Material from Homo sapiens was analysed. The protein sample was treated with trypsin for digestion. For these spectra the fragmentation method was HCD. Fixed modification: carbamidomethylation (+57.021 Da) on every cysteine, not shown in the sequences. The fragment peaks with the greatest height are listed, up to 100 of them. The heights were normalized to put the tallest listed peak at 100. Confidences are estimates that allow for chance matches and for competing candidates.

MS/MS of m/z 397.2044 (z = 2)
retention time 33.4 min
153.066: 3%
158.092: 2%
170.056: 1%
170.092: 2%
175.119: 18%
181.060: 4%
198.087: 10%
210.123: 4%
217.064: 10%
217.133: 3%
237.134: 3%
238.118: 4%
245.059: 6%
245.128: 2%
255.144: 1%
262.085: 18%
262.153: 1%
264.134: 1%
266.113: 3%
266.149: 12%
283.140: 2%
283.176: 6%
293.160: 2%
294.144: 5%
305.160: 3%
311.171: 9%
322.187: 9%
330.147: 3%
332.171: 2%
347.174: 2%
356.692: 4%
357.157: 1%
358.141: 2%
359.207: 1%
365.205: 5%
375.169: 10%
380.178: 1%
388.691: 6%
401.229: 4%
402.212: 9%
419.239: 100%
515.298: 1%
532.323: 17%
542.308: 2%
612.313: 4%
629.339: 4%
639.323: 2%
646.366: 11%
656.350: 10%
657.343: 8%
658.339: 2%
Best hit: M[Oxidation]NIPFR
Estimated probability: 0.99
Mods: oxidation on M1; Precursor mass error: -1.3 ppm; Explained intensity: 71%; Backbone bonds with an ion: 5 of 5; From protein: Phosphoserine aminotransferase (PSAT1, Q9Y617)
Assignments: 158.09 y_1-NH3 | 175.12 y_1 | 198.09 b_2-CH4SO | 217.13 int(PF-CO) | 245.06 b_2-NH3 | 245.13 int(PF) | 262.09 b_2 | 305.16 y_2-NH3 | 311.17 b_3-CH4SO | 322.19 y_2 | 347.17 a_3 | 357.16 b_3-H2O | 358.14 b_3-NH3 | 365.21 prec-CH4SO(2+) | 375.17 b_3 | 388.69 prec-NH3(2+) | 401.23 y_3-H2O | 402.21 y_3-NH3 | 419.24 y_3 | 515.30 y_4-NH3 | 532.32 y_4 | 629.34 y_5-NH3 | 646.37 y_5